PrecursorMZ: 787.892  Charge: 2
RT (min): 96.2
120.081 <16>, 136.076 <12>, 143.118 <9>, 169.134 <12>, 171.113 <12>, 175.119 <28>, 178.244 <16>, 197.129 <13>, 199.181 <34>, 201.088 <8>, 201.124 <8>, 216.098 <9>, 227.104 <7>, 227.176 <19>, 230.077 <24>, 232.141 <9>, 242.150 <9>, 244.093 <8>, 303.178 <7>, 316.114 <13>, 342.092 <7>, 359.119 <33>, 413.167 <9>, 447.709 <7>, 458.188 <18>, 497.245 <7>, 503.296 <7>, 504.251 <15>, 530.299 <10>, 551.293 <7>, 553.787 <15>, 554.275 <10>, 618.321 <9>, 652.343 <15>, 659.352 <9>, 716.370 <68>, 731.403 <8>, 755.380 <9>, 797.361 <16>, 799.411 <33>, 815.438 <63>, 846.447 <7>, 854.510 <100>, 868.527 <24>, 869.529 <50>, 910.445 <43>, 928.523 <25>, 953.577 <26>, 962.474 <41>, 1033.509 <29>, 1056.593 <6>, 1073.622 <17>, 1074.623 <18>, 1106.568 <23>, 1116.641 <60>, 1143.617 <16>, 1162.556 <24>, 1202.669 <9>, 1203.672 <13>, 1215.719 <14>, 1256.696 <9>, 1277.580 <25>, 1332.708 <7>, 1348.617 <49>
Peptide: ILADEAYFTATFGR (0.90)
Elemental formula: C73H107N17O22
Share of listed intensity explained: 28%
Backbone bonds with an ion: 10 of 13
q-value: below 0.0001
Precursor neutral mass: 1573.769 Da
Peak assignments: 120.081 imm(F), 136.076 imm(Y), 175.119 y1, 199.181 a2, 227.176 b2, 232.141 y2, 316.114 int ADE, 551.293 y5, 652.343 y6, 799.411 y7, 962.474 y8, 1033.509 y9, 1162.556 y10, 1277.580 y11, 1348.617 y12

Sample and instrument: Derived from Moorella thermoacetica ATCC 39073. Sample details: strain: ATCC 39073. Peptides were generated by digestion with trypsin. Measured on Orbitrap Fusion Lumos (HCD).